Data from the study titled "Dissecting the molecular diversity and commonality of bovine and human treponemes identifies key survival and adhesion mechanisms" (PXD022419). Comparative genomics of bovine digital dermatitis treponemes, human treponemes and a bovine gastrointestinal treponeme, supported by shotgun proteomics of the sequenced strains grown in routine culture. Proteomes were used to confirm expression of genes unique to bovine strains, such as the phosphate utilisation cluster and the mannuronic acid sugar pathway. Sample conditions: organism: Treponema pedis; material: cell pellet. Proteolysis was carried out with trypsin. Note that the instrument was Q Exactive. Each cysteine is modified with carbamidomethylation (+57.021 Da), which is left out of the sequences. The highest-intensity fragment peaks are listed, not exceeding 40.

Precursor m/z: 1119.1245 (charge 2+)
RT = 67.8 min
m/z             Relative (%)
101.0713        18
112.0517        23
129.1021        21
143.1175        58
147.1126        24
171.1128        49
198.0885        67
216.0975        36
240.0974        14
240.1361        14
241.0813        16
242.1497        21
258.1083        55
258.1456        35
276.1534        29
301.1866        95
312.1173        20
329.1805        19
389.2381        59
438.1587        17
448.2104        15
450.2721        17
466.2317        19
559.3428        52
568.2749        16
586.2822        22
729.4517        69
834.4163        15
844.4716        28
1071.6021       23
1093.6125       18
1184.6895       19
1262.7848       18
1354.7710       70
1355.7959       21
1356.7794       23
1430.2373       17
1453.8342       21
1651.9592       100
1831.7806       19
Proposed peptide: ASGIQEPTVGLLNIDGIAVIEK
How sure: 0.99
Elemental formula: C99H169N25O33
Calculated mass: 2236.2315 Da
Precursor error: +1.3 ppm
Share of listed intensity explained: 72%
From protein: Glycine reductase complex protein GrdD (grdD, S5ZS10)
Residues: 153-174
Identified fragments: 101.0713: immonium Q | 129.1021: y1-H2O | 143.1175: GI-CO internal | 147.1126: y1 | 171.1128: GI internal | 198.0885: b3-H2O | 216.0975: b3 | 240.0974: QE-H2O internal | 242.1497: IQ internal | 258.1083: QE internal | 258.1456: y2-H2O | 276.1534: y2 | 301.1866: a4 | 329.1805: b4 | 389.2381: y3 | 559.3428: y5 | 568.2749: b6-H2O | 586.2822: b6 | 729.4517: y7 | 844.4716: y8 | 1071.6021: y10 | 1184.6895: y11 | 1651.9592: y16